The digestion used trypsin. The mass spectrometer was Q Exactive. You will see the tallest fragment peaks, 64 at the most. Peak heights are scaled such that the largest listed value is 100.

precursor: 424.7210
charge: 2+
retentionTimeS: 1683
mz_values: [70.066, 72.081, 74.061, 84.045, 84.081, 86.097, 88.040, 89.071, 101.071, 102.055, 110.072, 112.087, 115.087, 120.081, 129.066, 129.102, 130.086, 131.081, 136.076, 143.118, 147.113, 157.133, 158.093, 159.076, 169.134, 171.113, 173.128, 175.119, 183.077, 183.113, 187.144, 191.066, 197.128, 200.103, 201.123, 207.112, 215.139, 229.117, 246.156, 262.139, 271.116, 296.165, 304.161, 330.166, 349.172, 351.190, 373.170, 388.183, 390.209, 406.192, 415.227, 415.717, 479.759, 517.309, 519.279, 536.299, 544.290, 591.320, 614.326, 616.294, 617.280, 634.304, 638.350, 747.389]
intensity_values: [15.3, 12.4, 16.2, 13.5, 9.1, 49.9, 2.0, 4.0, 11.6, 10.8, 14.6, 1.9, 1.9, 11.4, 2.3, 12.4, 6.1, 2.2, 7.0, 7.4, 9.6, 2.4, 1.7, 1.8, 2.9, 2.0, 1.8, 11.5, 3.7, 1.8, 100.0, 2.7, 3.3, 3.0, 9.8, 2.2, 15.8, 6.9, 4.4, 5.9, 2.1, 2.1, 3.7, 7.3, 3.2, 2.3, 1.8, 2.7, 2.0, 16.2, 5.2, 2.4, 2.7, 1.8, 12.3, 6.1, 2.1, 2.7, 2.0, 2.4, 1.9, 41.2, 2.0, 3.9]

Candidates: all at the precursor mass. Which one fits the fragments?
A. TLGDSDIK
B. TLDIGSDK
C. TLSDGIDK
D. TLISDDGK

B, that is, TLDIGSDK. The b and y ions that match come to 4 for A, 9 for B, 5 for C and 4 for D.

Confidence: 99%
Explained peaks: 74.06 [a1] | 84.08 [immonium K-NH3] | 86.10 [immonium L/I] | 88.04 [immonium D] | 129.10 [y1-H2O] | 130.09 [y1-NH3] | 143.12 [internal IG-CO] | 147.11 [y1] | 171.11 [internal IG] | 187.14 [a2] | 197.13 [b2-H2O] | 201.12 [internal LD-CO] | 215.14 [b2] | 229.12 [internal LD] | 262.14 [y2] | 330.17 [b3] | 349.17 [y3] | 373.17 [internal DIGS] | 388.18 [y4-H2O] | 406.19 [y4] | 415.72 [prec-H2O++] | 519.28 [y5] | 616.29 [y6-H2O] | 617.28 [y6-NH3] | 634.30 [y6] | 747.39 [y7]